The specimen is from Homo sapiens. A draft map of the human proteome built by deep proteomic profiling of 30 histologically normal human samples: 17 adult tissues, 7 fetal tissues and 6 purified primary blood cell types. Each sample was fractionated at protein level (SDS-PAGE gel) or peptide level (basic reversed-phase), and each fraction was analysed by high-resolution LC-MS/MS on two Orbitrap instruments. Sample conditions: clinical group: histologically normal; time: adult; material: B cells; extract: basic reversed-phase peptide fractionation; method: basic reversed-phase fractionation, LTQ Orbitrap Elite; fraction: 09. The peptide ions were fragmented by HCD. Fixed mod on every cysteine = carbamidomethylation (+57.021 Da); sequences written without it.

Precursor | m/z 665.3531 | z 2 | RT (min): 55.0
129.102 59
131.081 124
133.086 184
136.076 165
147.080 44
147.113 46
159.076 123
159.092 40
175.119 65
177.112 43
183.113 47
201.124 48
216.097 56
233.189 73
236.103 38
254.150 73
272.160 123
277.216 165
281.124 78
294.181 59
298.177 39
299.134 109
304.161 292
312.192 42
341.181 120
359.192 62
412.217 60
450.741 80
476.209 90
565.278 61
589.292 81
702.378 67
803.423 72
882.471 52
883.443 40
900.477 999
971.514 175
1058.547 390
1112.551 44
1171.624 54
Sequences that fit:
  SALSAPTLLGDER, 0.99
Formula: C56H96N16O21
Theoretical neutral mass: 1328.6936 Da
Error: -1.5 ppm
Share of listed intensity explained: 73%
Cleavages seen: 10 of 12
Taxon: Homo sapiens
Observed mass: 1328.692 Da
Stretches of unproven order: S1-A2, G10-D11
Explained peaks:
129.102 59 unknown
131.081 124 a2
133.086 184 unknown
136.076 165 unknown
147.080 44 unknown
147.113 46 unknown
159.076 123 b2
159.092 40 unknown
175.119 65 y1
177.112 43 unknown
183.113 47 internal LS-H2O
201.124 48 internal LS
216.097 56 unknown
233.189 73 unknown
236.103 38 unknown
254.150 73 b3-H2O
272.160 123 b3
277.216 165 unknown
281.124 78 unknown
294.181 59 internal PTL-H2O
298.177 39 unknown
299.134 109 unknown
304.161 292 y2
312.192 42 internal PTL
341.181 120 b4-H2O
359.192 62 b4
412.217 60 b5-H2O
450.741 80 y8^2+
476.209 90 y4
565.278 61 unknown
589.292 81 y5
702.378 67 y6
803.423 72 y7
882.471 52 y8-H2O
883.443 40 y8-NH3
900.477 999 y8
971.514 175 y9
1058.547 390 y10
1112.551 44 unknown
1171.624 54 y11